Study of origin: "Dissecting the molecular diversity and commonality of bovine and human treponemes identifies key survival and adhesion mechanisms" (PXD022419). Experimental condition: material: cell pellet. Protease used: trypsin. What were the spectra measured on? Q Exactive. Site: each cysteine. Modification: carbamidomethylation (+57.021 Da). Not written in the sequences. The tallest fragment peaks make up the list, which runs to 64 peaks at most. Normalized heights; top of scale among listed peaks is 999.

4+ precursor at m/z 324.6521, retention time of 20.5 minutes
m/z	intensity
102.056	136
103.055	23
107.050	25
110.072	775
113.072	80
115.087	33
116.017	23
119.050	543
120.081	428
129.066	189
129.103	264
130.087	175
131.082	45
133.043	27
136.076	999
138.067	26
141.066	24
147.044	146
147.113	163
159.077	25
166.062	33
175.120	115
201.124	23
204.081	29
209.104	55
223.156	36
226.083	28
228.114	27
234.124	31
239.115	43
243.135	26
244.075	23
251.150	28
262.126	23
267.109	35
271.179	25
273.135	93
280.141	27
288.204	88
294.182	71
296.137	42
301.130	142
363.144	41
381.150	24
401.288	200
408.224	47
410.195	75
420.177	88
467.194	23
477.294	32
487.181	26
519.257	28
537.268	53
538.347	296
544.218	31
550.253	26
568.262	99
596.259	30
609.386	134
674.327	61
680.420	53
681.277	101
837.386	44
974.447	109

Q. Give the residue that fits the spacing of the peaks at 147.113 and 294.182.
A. The spacing comes out at 147.069. That corresponds to phenylalanine (F), residue mass 147.068.

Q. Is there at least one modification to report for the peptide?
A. The answer is no.

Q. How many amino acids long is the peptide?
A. The peptide is 10 residues long.

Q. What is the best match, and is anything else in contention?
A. YGTHYHENFK (very strong)

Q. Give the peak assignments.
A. 102.056 E immonium, 110.072 H immonium, 120.081 F immonium, 129.103 y_1-H2O, 130.087 y_1-NH3, 131.082 GT-CO internal, 136.076 Y immonium, 141.066 GT-H2O internal, 147.113 y_1, 159.077 GT internal, 239.115 TH internal, 267.109 HE internal, 273.135 HY-CO internal, 294.182 y_2, 296.137 GTH internal, 301.130 HY internal, 363.144 HEN-H2O internal, 381.150 HEN internal, 408.224 y_3, 410.195 y_6-H2O^2, 519.257 y_4-H2O, 537.268 y_4, 544.218 YHEN internal, 674.327 y_5, 837.386 y_6, 974.447 y_7
Likely interfering peptide: ECAAHIIR, 3+, precursor 323.84. Ions: 175.120 y_1, 288.204 y_2, 401.288 y_3, 538.347 y_4, 609.386 y_5, 680.420 y_6